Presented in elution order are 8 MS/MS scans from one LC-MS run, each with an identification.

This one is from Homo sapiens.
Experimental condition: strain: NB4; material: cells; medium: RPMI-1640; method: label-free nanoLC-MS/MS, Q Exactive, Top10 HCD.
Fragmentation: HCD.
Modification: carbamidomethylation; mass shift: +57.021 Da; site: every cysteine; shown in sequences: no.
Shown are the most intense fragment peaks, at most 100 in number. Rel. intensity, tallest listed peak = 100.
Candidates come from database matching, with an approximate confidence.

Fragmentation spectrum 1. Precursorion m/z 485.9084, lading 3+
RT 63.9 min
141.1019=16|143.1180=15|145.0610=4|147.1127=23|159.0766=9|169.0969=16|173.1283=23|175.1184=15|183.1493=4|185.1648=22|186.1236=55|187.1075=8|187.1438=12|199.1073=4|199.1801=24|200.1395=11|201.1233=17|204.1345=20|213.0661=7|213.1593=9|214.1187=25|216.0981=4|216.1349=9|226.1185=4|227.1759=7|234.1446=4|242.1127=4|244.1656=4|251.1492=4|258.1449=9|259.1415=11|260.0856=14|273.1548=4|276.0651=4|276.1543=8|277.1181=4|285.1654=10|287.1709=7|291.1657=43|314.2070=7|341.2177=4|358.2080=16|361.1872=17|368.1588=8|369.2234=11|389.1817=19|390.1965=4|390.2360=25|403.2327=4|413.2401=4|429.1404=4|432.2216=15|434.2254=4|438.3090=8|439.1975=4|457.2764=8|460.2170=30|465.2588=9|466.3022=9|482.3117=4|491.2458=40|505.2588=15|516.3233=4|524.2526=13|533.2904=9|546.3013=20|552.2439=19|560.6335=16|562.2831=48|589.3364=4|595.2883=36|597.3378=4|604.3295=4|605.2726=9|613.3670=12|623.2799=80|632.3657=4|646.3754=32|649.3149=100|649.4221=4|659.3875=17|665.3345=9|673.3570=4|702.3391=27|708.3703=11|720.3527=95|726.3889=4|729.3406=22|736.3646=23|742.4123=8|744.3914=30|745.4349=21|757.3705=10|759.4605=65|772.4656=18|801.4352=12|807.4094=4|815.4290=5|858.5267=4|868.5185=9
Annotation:
| m/z | ion |
|---|---|
| 147.1127 | y1 +K |
| 204.1345 | y2 +G |
| 291.1657 | y3 +S |
| 390.2360 | y4 +V |
| 505.2588 | y5 +D |
| 562.2831 | y6 +G |
| 649.3149 | y7 +S |
| 720.3527 | y8 +A |
| 169.0969 | b2 +AP |
| 460.2170 | b5 +SGF |
| 623.2799 | b6 +Y |
| 736.3646 | b7 +I |
| 807.4094 | b8 +A |
| 186.1236 | y2-H2O |
| 187.1075 | y2-NH3 |
| 273.1548 | y3-H2O |
| 702.3391 | y8-H2O |
| 815.4290 | y9-H2O |
| 605.2726 | b6-H2O |
| 141.1019 | a2 |
| 432.2216 | a5 |
| 595.2883 | a6 |
| 708.3703 | a7 |
| 216.0981 | internal-ASG |
| 242.1127 | internal-PSG |
| 260.0856 | internal-SGD |
| 368.1588 | internal-GFY |
| 389.1817 | internal-PSGF |
| 552.2439 | internal-PSGFY |
Peptide matches:
#1 APSGFYIASGDVSGK, probability 99%
Mass error: -0.5 ppm | Share of listed intensity explained: 49% | Backbone bonds with an ion: 11 of 14 | From protein: WD repeat-containing protein 1 (WDR1, O75083) | Protein positions: 67-81 | Measured neutral mass: 1454.703 Da | Order not fixed by the main ion series: A1-P2, S3-F5

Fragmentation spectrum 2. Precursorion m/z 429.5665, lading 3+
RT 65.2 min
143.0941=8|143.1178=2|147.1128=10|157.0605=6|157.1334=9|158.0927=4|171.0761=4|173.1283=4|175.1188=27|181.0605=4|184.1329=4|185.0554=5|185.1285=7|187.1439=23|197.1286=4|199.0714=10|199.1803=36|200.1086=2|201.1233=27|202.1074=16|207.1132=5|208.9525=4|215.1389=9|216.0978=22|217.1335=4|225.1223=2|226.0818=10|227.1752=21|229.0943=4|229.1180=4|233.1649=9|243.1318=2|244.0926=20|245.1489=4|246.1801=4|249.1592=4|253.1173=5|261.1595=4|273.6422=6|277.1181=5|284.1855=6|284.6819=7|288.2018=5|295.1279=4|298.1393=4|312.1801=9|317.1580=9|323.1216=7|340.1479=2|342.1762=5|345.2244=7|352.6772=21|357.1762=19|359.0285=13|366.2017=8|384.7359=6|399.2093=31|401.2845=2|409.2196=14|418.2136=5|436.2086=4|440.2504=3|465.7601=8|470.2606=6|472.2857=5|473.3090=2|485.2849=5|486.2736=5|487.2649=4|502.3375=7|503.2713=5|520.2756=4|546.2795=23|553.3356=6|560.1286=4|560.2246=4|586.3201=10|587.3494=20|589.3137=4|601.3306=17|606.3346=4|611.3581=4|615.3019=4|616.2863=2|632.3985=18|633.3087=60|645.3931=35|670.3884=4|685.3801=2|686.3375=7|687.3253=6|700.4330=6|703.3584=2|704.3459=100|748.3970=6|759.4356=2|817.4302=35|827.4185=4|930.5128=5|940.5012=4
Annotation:
| m/z | ion |
|---|---|
| 175.1188 | y1 +R |
| 312.1801 | y2 +H |
| 399.2093 | y3 +S |
| 200.1086 | y3++ |
| 546.2795 | y4 +F |
| 273.6422 | y4++ |
| 633.3087 | y5 +S |
| 317.1580 | y5++ |
| 704.3459 | y6 +A |
| 352.6772 | y6++ |
| 817.4302 | y7 +I |
| 409.2196 | y7++ |
| 930.5128 | y8 +L |
| 465.7601 | y8++ |
| 244.0926 | b2 +NE |
| 357.1762 | b3 +L |
| 470.2606 | b4 +L |
| 158.0927 | y1-NH3 |
| 615.3019 | y5-H2O |
| 616.2863 | y5-NH3 |
| 686.3375 | y6-H2O |
| 687.3253 | y6-NH3 |
| 226.0818 | b2-H2O |
| 340.1479 | b3-NH3 |
| 216.0978 | a2 |
| 157.1334 | internal-IA-CO |
| 185.1285 | internal-IA |
| 199.1803 | internal-LL-CO |
| 215.1389 | internal-EL-CO |
| 225.1223 | internal-EL-H2O |
| 227.1752 | internal-LL |
| 243.1318 | internal-EL |
Peptide matches:
#1 NELLIASFSHR, probability 99%
Mass error: -0.2 ppm | Share of listed intensity explained: 54% | Backbone bonds with an ion: 9 of 10 | Measured neutral mass: 1285.678 Da | Order not fixed by the main ion series: N1-E2

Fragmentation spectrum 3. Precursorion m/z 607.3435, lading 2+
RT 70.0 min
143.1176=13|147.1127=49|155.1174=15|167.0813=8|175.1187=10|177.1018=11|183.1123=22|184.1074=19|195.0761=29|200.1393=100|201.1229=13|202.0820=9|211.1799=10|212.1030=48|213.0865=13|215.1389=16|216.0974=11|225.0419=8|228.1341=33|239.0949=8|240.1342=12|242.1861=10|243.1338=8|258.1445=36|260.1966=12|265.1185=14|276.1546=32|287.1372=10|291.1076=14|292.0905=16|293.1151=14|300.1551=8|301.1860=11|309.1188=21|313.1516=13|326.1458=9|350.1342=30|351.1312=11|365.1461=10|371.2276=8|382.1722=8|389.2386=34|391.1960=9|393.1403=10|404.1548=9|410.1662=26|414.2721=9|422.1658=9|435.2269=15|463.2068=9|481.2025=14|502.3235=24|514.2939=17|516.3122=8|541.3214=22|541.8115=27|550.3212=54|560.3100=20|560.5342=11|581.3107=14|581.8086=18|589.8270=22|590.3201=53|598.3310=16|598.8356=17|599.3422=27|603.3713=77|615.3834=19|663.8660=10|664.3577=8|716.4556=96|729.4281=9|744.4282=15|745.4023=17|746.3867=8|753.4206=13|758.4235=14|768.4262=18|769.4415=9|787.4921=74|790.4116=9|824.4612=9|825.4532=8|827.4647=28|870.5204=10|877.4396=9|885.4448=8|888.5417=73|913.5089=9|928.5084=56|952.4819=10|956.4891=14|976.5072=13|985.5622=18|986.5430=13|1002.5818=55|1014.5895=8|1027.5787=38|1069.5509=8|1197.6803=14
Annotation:
| m/z | ion |
|---|---|
| 147.1127 | y1 +K |
| 276.1546 | y2 +E |
| 389.2386 | y3 +L |
| 502.3235 | y4 +L |
| 603.3713 | y5 +T |
| 716.4556 | y6 +L |
| 787.4921 | y7 +A |
| 888.5417 | y8 +T |
| 1002.5818 | y9 +N |
| 550.3212 | y10++ +P |
| 212.1030 | b2 +NP |
| 326.1458 | b3 +N |
| 825.4532 | b8 |
| 258.1445 | y2-H2O |
| 371.2276 | y3-H2O |
| 985.5622 | y9-NH3 |
| 541.3214 | y10-H2O++ |
| 541.8115 | y10-NH3++ |
| 195.0761 | b2-NH3 |
| 309.1188 | b3-NH3 |
| 410.1662 | b4-NH3 |
| 481.2025 | b5-NH3 |
| 184.1074 | a2 |
| 598.8356 | parent-NH3++ |
| 215.1389 | internal-LT |
| 216.0974 | internal-NT |
| 243.1338 | internal-LE |
| 287.1372 | internal-NTA |
| 313.1516 | internal-PNT |
Peptide matches:
#1 NPNTALTLLEK, probability 99%
Mass error: +0.9 ppm | Share of listed intensity explained: 45% | Backbone bonds with an ion: 10 of 10 | From protein: Exocyst complex component 6 (EXOC6, Q8TAG9) | Protein positions: 751-761 | Measured neutral mass: 1212.672 Da | Order not fixed by the main ion series: none

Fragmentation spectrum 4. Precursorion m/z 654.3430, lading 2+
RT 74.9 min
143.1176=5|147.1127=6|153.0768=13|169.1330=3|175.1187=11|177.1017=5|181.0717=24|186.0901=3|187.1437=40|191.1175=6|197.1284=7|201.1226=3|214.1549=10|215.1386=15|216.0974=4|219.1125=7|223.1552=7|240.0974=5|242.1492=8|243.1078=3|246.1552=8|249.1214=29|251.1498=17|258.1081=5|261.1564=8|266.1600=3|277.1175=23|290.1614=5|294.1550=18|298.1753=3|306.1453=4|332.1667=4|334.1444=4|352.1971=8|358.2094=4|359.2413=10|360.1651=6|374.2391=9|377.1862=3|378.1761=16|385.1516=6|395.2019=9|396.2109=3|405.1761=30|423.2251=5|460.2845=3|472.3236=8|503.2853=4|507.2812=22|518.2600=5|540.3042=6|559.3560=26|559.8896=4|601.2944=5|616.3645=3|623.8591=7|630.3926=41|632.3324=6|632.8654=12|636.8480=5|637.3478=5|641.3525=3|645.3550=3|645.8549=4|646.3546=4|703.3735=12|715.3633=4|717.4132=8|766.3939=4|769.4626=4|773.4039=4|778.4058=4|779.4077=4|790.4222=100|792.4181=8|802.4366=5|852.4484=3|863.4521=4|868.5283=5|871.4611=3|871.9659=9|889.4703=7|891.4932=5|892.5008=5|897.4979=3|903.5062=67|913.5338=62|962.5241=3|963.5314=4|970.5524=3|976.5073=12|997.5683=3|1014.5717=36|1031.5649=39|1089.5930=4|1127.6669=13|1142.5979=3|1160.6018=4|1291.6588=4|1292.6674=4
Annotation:
| m/z | ion |
|---|---|
| 175.1187 | y1 +R |
| 246.1552 | y2 +A |
| 359.2413 | y3 +L |
| 472.3236 | y4 +L |
| 559.3560 | y5 +S |
| 630.3926 | y6 +A |
| 790.4222 | y7 +C |
| 903.5062 | y8 +L |
| 1031.5649 | y9 +Q |
| 1160.6018 | y10 +E |
| 277.1175 | b2 +FE |
| 405.1761 | b3 +Q |
| 518.2600 | b4 +L |
| 507.2812 | y9-H2O++ |
| 1142.5979 | y10-H2O |
| 249.1214 | a2 |
| 201.1226 | internal-SL |
| 214.1549 | internal-QL-CO |
| 240.0974 | internal-EQ-H2O |
| 242.1492 | internal-QL |
| 258.1081 | internal-EQ |
Peptide matches:
#1 FEQLCASLLAR, probability 99%
Mass error: +0.8 ppm | Share of listed intensity explained: 43% | Backbone bonds with an ion: 10 of 10 | From protein: Heat shock 70 kDa protein 4L (HSPA4L, O95757) | Protein positions: 306-316 | Measured neutral mass: 1306.671 Da | Order not fixed by the main ion series: none

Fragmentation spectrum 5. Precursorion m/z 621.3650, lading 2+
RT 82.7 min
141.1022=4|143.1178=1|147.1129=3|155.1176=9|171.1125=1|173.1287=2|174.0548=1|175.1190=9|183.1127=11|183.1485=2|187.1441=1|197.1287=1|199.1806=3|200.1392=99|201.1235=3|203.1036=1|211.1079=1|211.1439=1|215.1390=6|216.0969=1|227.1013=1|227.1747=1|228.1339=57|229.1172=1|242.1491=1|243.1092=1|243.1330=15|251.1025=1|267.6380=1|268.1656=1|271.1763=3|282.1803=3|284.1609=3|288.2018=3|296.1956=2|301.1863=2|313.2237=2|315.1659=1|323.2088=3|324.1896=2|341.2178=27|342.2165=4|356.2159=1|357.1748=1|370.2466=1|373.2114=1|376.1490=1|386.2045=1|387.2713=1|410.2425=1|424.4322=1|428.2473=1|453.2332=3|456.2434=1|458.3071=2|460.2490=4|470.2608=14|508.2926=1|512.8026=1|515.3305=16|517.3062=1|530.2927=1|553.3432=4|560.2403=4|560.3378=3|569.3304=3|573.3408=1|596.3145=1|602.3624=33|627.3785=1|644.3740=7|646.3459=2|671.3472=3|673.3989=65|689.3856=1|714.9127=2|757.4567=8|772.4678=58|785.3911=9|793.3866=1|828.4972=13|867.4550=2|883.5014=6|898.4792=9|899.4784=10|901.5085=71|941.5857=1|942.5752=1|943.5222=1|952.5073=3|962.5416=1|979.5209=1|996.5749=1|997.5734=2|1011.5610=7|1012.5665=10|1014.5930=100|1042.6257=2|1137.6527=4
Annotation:
| m/z | ion |
|---|---|
| 175.1190 | y1 +R |
| 288.2018 | y2 +L |
| 387.2713 | y3 +V |
| 458.3071 | y4 +A |
| 515.3305 | y5 +G |
| 602.3624 | y6 +S |
| 673.3989 | y7 +A |
| 772.4678 | y8 +V |
| 901.5085 | y9 +E |
| 1014.5930 | y10 +L |
| 228.1339 | b2 +NI |
| 341.2178 | b3 +L |
| 470.2608 | b4 +E |
| 569.3304 | b5 +V |
| 271.1763 | y2-NH3 |
| 370.2466 | y3-NH3 |
| 883.5014 | y9-H2O |
| 996.5749 | y10-H2O |
| 997.5734 | y10-NH3 |
| 211.1079 | b2-NH3 |
| 323.2088 | b3-H2O |
| 324.1896 | b3-NH3 |
| 453.2332 | b4-NH3 |
| 200.1392 | a2 |
| 313.2237 | a3 |
| 143.1178 | internal-VA-CO |
| 171.1125 | internal-VA |
| 199.1806 | internal-IL-CO |
| 201.1235 | internal-EV-CO |
| 215.1390 | internal-LE-CO |
| 216.0969 | internal-ASG |
| 227.1747 | internal-IL |
| 229.1172 | internal-EV |
| 243.1330 | internal-LE |
| 315.1659 | internal-VASG |
| 356.2159 | internal-ILE |
Peptide matches:
#1 NILEVASGAVLR, probability 99%
Mass error: +1.2 ppm | Share of listed intensity explained: 77% | Backbone bonds with an ion: 10 of 11 | From protein: Transducin beta-like protein 3 (TBL3, Q12788) | Protein positions: 48-59 | Measured neutral mass: 1240.715 Da | Order not fixed by the main ion series: N1-I2

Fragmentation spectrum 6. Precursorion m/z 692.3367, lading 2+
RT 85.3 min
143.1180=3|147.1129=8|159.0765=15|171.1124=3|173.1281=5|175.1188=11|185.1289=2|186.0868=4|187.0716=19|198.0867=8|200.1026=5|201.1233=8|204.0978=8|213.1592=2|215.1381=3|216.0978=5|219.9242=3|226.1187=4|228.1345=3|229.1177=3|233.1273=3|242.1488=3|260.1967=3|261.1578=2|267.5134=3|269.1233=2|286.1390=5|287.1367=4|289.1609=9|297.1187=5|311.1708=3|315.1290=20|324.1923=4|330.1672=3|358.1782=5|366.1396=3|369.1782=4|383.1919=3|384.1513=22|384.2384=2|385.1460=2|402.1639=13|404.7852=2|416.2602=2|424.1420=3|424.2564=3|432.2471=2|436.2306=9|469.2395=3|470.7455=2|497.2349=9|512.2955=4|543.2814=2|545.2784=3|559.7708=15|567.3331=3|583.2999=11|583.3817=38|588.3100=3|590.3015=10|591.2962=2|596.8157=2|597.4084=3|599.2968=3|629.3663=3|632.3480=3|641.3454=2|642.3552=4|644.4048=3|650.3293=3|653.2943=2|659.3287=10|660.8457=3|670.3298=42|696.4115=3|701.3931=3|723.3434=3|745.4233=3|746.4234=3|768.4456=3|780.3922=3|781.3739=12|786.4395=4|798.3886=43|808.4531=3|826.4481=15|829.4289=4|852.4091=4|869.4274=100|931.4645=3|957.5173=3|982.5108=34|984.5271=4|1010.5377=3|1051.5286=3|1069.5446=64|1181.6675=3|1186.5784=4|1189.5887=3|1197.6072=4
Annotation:
| m/z | ion |
|---|---|
| 175.1188 | y1 +R |
| 289.1609 | y2 +N |
| 436.2306 | y3 +F |
| 583.2999 | y4 +F |
| 670.3298 | y5 +S |
| 798.3886 | y6 +Q |
| 869.4274 | y7 +A |
| 982.5108 | y8 +L |
| 1069.5446 | y9 +S |
| 1197.6072 | y10 +Q |
| 187.0716 | b2 +DA |
| 315.1290 | b3 +Q |
| 402.1639 | b4 +S |
| 852.4091 | y7-NH3 |
| 1051.5286 | y9-H2O |
| 590.3015 | y10-H2O++ |
| 297.1187 | b3-H2O |
| 384.1513 | b4-H2O |
| 497.2349 | b5-H2O |
| 159.0765 | a2 |
| 287.1367 | a3 |
| 173.1281 | internal-SL-CO |
| 185.1289 | internal-LA |
| 198.0867 | internal-QS-H2O |
| 200.1026 | internal-AQ |
| 201.1233 | internal-SL |
| 216.0978 | internal-QS |
Peptide matches:
#1 DAQSLAQSFFNR, probability 99%
Mass error: +0.7 ppm | Share of listed intensity explained: 61% | Backbone bonds with an ion: 10 of 11 | From protein: Protein phosphatase 1F (PPM1F, P49593) | Protein positions: 121-132 | Measured neutral mass: 1382.659 Da | Order not fixed by the main ion series: D1-A2

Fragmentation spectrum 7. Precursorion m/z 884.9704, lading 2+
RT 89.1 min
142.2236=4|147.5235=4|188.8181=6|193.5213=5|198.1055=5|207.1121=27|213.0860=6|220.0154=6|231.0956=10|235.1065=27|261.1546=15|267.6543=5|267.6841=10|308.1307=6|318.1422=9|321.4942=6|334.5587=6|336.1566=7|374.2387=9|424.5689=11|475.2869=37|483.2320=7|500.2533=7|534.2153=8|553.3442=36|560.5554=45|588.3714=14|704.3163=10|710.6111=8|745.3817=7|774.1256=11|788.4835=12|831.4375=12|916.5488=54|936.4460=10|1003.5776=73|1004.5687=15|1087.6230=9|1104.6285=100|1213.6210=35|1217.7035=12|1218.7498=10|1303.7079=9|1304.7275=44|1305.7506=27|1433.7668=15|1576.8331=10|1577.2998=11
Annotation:
| m/z | ion |
|---|---|
| 261.1546 | y2 +NK |
| 374.2387 | y3 +L |
| 475.2869 | y4 +T |
| 588.3714 | y5 +L |
| 788.4835 | y7 +SL |
| 916.5488 | y9 +GA |
| 1003.5776 | y10 +S |
| 1104.6285 | y11 +T |
| 1217.7035 | y12 +L |
| 1304.7275 | y13 +S |
| 1433.7668 | y14 +E |
| 235.1065 | b2 +SF |
| 336.1566 | b3 +T |
| 318.1422 | b3-H2O |
| 534.2153 | b5-H2O |
| 207.1121 | a2 |
| 213.0860 | internal-TE-H2O |
| 231.0956 | internal-TE |
Peptide matches:
#1 SFTESLTSGASLLTLNK, probability 99%
Mass error: +0.5 ppm | Share of listed intensity explained: 58% | Backbone bonds with an ion: 12 of 16 | From protein: Nuclear factor NF-kappa-B p105 subunit (NFKB1, P19838) | Protein positions: 937-953 | Measured neutral mass: 1767.926 Da | Order not fixed by the main ion series: S1-F2, G9-A10, S11-L12, N16-K17

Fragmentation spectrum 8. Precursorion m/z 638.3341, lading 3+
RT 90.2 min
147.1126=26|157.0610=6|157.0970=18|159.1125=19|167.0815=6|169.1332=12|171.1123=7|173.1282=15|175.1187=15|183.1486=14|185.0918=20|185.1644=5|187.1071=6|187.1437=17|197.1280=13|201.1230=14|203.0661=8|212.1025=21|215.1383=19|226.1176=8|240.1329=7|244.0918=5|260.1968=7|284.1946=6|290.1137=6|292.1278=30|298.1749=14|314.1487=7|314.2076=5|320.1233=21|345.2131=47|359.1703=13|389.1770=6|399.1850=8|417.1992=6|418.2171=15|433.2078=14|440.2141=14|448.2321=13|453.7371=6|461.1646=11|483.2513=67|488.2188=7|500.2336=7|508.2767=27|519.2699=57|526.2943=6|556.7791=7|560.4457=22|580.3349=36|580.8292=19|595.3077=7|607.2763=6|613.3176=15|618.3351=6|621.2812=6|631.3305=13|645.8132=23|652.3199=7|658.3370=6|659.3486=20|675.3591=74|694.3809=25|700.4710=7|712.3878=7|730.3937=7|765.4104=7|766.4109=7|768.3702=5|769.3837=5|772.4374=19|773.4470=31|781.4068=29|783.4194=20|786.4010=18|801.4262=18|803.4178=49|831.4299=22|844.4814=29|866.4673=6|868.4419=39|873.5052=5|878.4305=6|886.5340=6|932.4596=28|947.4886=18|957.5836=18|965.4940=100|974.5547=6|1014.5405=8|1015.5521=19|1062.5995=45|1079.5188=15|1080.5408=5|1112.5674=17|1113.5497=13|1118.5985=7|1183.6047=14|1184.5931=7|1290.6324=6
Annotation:
| m/z | ion |
|---|---|
| 147.1126 | y1 +K |
| 345.2131 | y3 +PT |
| 508.2767 | y4 +Y |
| 694.3809 | y6 +SV |
| 781.4068 | y7 +S |
| 868.4419 | y8 +S |
| 965.4940 | y9 +P |
| 483.2513 | y9++ |
| 1112.5674 | y10 +F |
| 556.7791 | y10++ |
| 1183.6047 | y11 +A |
| 203.0661 | b2 +SD |
| 417.1992 | b4 +LT |
| 631.3305 | b6 +TL |
| 730.3937 | b7 +V |
| 801.4262 | b8 +A |
| 947.4886 | y9-H2O |
| 399.1850 | b4-H2O |
| 500.2336 | b5-H2O |
| 613.3176 | b6-H2O |
| 712.3878 | b7-H2O |
| 783.4194 | b8-H2O |
| 284.1946 | internal-LVA |
| 314.2076 | internal-TLV |
Peptide matches:
#1 SDLTTLVAFPSSSVYPTK, probability 99%
Mass error: -1.3 ppm | Share of listed intensity explained: 32% | Backbone bonds with an ion: 12 of 17 | From protein: DNA replication licensing factor MCM3 (MCM3, P25205) | Protein positions: 160-177 | Measured neutral mass: 1911.980 Da | Order not fixed by the main ion series: S1-D2, L3-T4, T5-L6, S13-V14, P16-T17